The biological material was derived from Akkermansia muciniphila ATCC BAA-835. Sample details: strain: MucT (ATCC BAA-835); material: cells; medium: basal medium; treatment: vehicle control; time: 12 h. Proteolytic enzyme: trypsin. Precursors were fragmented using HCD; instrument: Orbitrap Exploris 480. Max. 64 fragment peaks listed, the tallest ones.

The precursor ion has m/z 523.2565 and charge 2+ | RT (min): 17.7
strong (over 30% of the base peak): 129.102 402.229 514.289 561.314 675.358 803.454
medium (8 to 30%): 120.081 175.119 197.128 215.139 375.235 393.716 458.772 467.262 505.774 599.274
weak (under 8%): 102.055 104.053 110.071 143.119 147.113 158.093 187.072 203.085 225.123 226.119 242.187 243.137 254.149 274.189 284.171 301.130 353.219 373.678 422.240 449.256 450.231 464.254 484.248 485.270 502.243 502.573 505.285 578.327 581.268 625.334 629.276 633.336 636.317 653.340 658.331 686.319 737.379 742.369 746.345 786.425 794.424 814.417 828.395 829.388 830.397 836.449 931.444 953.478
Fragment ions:
| m/z | ion |
|---|---|
| 147.113 | y1 +K |
| 284.171 | y2 +H |
| 484.248 | y4 +AE |
| 599.274 | y5 +D |
| 746.345 | y6 +F |
| 373.678 | y6++ |
| 187.072 | b2 +EG |
| 129.102 | y1-H2O |
| 581.268 | y5-H2O |
| 102.055 | a1 |
| 110.071 | Imm-H |
| 120.081 | Imm-F |
Top candidate: EGLFDAEHK (probable, 90%)
Modifications: none
Formula: C46H68N12O16
Precursor mass error: +10.3 ppm
Bonds covered: 6 of 8
Protein: Exodeoxyribonuclease 7 large subunit (xseA, B2UMI1)
Probable second peptide in the scan: ELKNWTVR, 2+, precursor 523.29. Ions: y1 175.119, y2 274.189, y3 375.235, b4 485.270, y4 561.314, y5 675.358, y6 803.454